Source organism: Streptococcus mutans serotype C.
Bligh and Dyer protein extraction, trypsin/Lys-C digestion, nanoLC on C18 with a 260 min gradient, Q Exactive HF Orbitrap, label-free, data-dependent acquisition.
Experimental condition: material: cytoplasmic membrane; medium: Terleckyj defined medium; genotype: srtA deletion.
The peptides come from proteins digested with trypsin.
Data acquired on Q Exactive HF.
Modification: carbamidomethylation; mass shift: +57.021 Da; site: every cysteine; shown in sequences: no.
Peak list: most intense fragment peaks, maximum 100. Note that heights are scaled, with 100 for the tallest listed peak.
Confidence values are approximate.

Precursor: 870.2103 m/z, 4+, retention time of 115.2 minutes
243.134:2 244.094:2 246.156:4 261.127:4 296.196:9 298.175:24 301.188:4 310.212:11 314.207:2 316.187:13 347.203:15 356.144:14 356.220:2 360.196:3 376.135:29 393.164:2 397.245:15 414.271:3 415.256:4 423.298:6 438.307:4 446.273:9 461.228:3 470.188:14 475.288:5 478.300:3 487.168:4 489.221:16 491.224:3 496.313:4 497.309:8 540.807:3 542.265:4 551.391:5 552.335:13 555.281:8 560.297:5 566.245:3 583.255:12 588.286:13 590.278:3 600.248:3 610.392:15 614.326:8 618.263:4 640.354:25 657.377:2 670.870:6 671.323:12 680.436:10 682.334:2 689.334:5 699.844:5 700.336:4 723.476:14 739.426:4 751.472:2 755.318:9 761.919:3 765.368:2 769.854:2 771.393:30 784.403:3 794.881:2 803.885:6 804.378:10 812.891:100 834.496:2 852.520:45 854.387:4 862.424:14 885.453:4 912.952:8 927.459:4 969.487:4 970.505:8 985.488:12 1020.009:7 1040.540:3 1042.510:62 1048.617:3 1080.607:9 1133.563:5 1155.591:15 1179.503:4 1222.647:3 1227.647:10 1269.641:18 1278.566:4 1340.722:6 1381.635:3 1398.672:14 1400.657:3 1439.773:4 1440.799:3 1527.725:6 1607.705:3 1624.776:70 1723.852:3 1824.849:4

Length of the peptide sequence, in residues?
It has 32 residues.

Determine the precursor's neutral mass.
3476.812 Da, which is the difference m/z − 1.00728 multiplied by 4.

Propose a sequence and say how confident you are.
TAKPVILEPMM[+15.9949]LVTITVPEENLGDVMGHVTAR 0.95

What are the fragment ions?
243.134 is LE internal | 244.094 is EN internal | 246.156 is y2+ | 261.127 is M[+15.9949]L internal | 296.196 is LVT-H2O internal | 298.175 is TVP internal | 301.188 is b3+ | 310.212 is PVI internal | 314.207 is LVT internal | 316.187 is TIT internal | 347.203 is y3+ | 356.144 is PEE internal | 356.220 is ILE internal | 360.196 is M[+15.9949]LV internal | 376.135 is PMM[+15.9949] internal | 415.256 is VTIT internal | 423.298 is PVIL internal | 438.307 is KPVI internal | 446.273 is y4+ | 470.188 is PEEN internal | 475.288 is b9++ | 489.221 is PMM[+15.9949]L internal | 497.309 is b5+ | 540.807 is b10++ | 542.265 is y15+++ | 552.335 is PVILE internal | 588.286 is PMM[+15.9949]LV internal | 610.392 is b6+ | 614.326 is b11++ | 640.354 is y6+ | 670.870 is b12++ | 689.334 is PMM[+15.9949]LVT internal | 699.844 is y13++ | 723.476 is b7+ | 761.919 is b14-H2O++ | 771.393 is y7+ | 803.885 is y15-H2O++ | 804.378 is y15-NH3++ | 812.891 is y15++ | 834.496 is b8-H2O+ | 852.520 is b8+ | 862.424 is y16++ | 912.952 is y17++ | 969.487 is y18++ | 985.488 is y9+ | 1020.009 is y19++ | 1042.510 is y10+ | 1080.607 is b10+ | 1155.591 is y11+ | 1227.647 is b11+ | 1269.641 is y12+ | 1340.722 is b12+ | 1381.635 is y13-NH3+ | 1398.672 is y13+ | 1527.725 is y14+ | 1624.776 is y15+ | 1723.852 is y16+

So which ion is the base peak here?
mz=812.891; ion=y15++; description=the last 15 residues (PEENLGDVMGHVTAR), charge 2+

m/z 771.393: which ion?
The ion observed at m/z 771.393 is y7+. It represents the last 7 residues (MGHVTAR), charge 1+.

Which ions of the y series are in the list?
y2, y3, y4, y6, y7, y9, y10, y11, y12, y13, y14, y15, y16, y17, y18 and y19.